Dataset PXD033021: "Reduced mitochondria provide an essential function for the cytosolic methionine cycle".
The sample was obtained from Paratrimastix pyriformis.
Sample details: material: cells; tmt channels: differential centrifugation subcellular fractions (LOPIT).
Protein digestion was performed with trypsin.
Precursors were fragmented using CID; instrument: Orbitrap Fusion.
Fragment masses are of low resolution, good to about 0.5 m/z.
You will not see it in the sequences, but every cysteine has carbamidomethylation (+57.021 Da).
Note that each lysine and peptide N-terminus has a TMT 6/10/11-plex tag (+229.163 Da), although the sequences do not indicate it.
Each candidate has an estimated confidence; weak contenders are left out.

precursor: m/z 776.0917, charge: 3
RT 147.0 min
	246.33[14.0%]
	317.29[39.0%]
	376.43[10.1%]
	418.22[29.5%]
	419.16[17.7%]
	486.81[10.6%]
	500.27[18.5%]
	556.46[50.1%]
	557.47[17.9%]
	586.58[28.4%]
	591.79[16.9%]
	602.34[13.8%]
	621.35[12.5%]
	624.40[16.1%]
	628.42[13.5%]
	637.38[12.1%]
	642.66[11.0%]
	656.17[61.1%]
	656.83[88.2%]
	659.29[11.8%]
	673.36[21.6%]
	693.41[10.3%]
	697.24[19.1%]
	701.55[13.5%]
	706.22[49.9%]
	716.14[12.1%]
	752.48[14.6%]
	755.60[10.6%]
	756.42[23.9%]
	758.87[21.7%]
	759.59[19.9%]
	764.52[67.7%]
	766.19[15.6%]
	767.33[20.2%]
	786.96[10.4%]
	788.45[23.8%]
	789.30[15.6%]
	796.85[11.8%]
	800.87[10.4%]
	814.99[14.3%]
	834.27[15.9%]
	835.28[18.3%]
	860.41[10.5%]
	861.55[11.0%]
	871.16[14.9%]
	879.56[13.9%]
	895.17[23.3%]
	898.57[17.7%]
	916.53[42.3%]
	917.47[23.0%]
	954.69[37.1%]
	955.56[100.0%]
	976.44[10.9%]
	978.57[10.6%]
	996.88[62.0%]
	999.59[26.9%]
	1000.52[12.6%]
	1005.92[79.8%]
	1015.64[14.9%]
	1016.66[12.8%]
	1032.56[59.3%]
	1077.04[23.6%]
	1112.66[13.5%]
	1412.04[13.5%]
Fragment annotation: 246.33 [y2 +AR], 317.29 [y3 +A], 418.22 [y4 +T], 659.29 [y6 +QL], 788.45 [y7 +E], 916.53 [y8 +Q], 1015.64 [y9 +V], 628.42 [b4], 756.42 [b5 +Q], 999.59 [b7 +NE], 1112.66 [b8 +L], 656.83 [b10^2 +QA], 706.22 [b11^2 +V], 1005.92 [b16^2], 996.88 [b16-H2O^2], 898.57 [b14^2 or y8-H2O], 789.30 [y7 M+1], 917.47 [y8 M+1], 1000.52 [b7 M+1]
Ranking:
  LGEVQNELQAVQEQLTAAR: 99%
Modifications: only the fixed ones
Elemental formula: C96[13C]4H169N28[15N]O34
Error: +1.8 ppm
Cleavages seen: 11 of 18
Protein match: Uncharacterized protein (PAPYR_5656, A0ABQ8UJS7)
Position in protein: 1093-1111
Order not shown by the fragments: L1-V4, N6-E7, Q9-A10, Q14-L15, A18-R19